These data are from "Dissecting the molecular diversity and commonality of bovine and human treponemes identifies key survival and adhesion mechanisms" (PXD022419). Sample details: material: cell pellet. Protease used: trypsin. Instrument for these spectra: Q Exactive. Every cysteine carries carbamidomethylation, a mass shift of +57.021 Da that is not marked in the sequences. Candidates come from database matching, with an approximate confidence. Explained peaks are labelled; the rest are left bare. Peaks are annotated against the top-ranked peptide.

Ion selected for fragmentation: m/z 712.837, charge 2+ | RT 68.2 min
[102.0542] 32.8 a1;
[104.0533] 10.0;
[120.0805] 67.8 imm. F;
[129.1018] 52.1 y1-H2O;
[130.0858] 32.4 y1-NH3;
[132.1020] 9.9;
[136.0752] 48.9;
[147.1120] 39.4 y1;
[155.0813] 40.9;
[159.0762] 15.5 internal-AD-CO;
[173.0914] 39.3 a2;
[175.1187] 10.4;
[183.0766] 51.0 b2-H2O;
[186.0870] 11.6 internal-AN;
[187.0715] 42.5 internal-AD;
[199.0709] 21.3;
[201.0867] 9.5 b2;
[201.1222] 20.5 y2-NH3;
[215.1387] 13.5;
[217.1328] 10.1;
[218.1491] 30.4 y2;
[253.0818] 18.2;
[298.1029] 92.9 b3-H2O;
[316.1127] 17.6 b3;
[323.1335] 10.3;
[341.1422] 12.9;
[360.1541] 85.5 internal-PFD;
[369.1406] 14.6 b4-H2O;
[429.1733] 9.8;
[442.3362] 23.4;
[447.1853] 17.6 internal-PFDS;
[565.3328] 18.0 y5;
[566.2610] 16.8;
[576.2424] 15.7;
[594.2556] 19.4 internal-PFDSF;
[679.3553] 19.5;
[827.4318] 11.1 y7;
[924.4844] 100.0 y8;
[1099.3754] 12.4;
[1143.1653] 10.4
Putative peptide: EADANPFDSFLAK (prob. 0.99)
Formula: C64H93N15O22
Cleavages seen: 7 of 12
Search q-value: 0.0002
Protein match: Flagellar protein (HMPREF9195_01570, A0AA87NQB6)
Position in protein: 203-215
Precursor neutral mass: 1423.659 Da
Residues whose order the peaks leave open: E1-A2, A4-N5, F7-D8, S9-L11